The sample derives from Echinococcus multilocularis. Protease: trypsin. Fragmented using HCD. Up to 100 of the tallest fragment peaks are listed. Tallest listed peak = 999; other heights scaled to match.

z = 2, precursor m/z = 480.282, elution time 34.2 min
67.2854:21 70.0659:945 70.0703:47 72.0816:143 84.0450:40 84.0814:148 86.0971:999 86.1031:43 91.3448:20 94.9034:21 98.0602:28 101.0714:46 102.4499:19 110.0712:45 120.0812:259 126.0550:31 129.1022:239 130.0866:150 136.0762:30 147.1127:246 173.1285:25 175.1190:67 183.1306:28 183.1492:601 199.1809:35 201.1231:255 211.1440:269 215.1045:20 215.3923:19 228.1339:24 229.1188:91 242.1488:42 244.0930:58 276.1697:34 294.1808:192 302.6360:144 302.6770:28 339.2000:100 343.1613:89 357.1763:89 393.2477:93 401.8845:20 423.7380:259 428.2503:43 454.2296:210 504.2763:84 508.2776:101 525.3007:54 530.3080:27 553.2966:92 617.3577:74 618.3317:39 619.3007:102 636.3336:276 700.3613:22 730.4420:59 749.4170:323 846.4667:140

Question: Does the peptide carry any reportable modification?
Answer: No reportable modification.

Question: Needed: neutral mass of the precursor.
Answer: The calculation (m/z − 1.00728) × 2 returns 958.549 Da.

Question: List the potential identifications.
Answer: LPLQDVFK 0.99

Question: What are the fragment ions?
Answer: 70.0659 -> imm P, 72.0816 -> imm V, 84.0450 -> imm Q-NH3, 84.0814 -> imm K-NH3, 86.0971 -> imm L/I, 101.0714 -> imm Q, 120.0812 -> imm F, 129.1022 -> y1-H2O, 130.0866 -> y1-NH3, 147.1127 -> y1, 183.1492 -> a2, 211.1440 -> b2, 242.1488 -> int. LQ, 244.0930 -> int. QD, 276.1697 -> y2-H2O, 294.1808 -> y2, 339.2000 -> int. PLQ, 343.1613 -> int. QDV, 357.1763 -> int. LQD, 393.2477 -> y3, 423.7380 -> y7²⁺, 454.2296 -> int. PLQD, 508.2776 -> y4, 553.2966 -> int. PLQDV, 619.3007 -> y5-NH3, 636.3336 -> y5, 700.3613 -> int. PLQDVF, 749.4170 -> y6, 846.4667 -> y7

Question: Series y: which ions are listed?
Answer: y1, y2, y3, y4, y5, y6 and y7.

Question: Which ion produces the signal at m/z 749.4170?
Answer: The m/z 749.4170 peak is y6, meaning the last 6 residues (LQDVFK), charge 1+.

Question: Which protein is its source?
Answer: Elongation factor 1-alpha (EmuJ_000982200, A0A068YIV7), residues 261 to 268; it is shared, with other genes numbering 1.